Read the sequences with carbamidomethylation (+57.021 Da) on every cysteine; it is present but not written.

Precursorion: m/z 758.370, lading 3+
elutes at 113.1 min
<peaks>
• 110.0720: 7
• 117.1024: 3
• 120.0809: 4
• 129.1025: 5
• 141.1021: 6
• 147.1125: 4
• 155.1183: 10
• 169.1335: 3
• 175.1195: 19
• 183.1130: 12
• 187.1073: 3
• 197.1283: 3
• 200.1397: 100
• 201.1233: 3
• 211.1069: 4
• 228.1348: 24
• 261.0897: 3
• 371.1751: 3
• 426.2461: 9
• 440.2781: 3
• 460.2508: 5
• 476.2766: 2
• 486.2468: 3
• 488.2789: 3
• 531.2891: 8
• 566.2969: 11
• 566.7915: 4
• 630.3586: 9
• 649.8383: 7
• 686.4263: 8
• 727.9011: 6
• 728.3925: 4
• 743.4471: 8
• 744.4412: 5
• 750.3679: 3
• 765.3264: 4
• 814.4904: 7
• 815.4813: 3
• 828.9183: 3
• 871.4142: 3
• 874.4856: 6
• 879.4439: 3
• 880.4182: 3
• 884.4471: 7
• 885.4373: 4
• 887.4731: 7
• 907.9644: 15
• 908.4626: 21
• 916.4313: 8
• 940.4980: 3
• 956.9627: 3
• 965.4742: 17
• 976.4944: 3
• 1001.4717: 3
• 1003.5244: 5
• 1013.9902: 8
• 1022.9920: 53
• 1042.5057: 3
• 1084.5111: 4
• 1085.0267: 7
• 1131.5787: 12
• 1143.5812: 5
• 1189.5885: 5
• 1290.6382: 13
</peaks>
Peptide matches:
1) NIDDGTSDRPYSHALVAGIDR with an M+1 precursor | probable, 90%
PTMs: none; Theoretical neutral mass: 2271.0880 Da; Matched intensity: 61%; Cleavages seen: 14 of 20; Protein's organism: Homo sapiens; Precursor neutral mass: 2272.088 Da (M+1 peak); Residues whose order the peaks leave open: N1-I2, S7-D8, P10-S12, G18-D20
Interpreted peaks:
mz,ion
175.1195,y1
460.2508,y4
531.2891,y5
630.3586,y6
743.4471,y7
814.4904,y8
476.2766,y9^2
649.8383,y12^2
727.9011,y13^2
828.9183,y15^2
879.4439,y16^2
907.9644,y17^2
965.4742,y18^2
1022.9920,y19^2
228.1348,b2
765.3264,b14^2
871.4142,b16^2
956.9627,y18-NH3^2
1013.9902,y19-H2O^2
211.1069,b2-NH3
200.1397,a2
110.0720,Imm-H
908.4626,y17^2+i

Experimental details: Species: Homo sapiens. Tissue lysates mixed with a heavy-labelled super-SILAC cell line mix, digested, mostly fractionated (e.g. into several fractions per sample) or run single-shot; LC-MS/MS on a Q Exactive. Conditions of this sample: material: cell line. Proteins were subjected to digestion with trypsin. Fragmentation was carried out by HCD.